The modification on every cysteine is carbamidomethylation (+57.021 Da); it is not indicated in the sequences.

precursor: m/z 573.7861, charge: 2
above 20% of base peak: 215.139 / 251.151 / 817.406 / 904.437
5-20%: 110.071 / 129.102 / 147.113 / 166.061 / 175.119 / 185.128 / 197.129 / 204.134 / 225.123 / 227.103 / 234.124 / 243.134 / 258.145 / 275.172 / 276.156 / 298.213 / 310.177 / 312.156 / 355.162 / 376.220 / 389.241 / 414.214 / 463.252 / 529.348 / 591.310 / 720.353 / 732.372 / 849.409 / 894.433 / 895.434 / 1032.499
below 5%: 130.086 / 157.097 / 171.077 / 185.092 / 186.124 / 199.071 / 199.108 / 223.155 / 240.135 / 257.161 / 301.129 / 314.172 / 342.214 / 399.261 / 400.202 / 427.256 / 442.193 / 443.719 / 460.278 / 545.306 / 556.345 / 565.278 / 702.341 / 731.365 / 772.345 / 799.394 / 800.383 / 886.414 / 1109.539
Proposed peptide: ELSPEQSTAGK
Reliability: 99%
Chemical formula: C47H79N13O20 | Calculated monoisotopic mass: 1145.5564 Da | Precursor mass error: +1.1 ppm | Cleavages seen: 9 of 10 | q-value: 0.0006 | Source protein: Guanine nucleotide-binding protein-like 3 (Gnl3, Q8CI11)
Explained peaks:
  129.102 y1-H2O
  130.086 y1-NH3
  147.113 y1
  157.097 int. SP-CO
  185.092 int. SP
  186.124 y2-H2O
  199.108 int. PE-CO
  204.134 y2
  215.139 a2
  225.123 b2-H2O
  227.103 int. PE
  243.134 b2
  257.161 y3-H2O
  258.145 y3-NH3
  275.172 y3
  312.156 b3-H2O
  355.162 int. PEQ
  376.220 y4
  400.202 y8-H2O^2
  442.193 int. SPEQ
  443.719 y9-H2O^2
  463.252 y5
  565.278 p-NH3^2
  591.310 y6
  702.341 y7-H2O
  720.353 y7
  799.394 y8-H2O
  800.383 y8-NH3
  817.406 y8
  904.437 y9

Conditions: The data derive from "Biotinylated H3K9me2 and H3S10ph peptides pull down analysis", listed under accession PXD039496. The origin of the sample is Mus musculus. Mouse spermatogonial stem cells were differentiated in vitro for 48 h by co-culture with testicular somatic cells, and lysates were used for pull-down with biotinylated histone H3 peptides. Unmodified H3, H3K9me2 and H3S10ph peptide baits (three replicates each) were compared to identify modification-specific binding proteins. Experimental condition: strain: EGFP-SSC cell line; material: spermatogonial stem cell lysate; treatment: H3K9me2 peptide bait; time: 48 h differentiation co-culture; extract: biotin-streptavidin peptide pull-down, on-bead digest. Digestion: trypsin. Mass spectrometer: Orbitrap Fusion Lumos. Where isotope peaks gave a fragment's charge, it was converted to its singly charged m/z.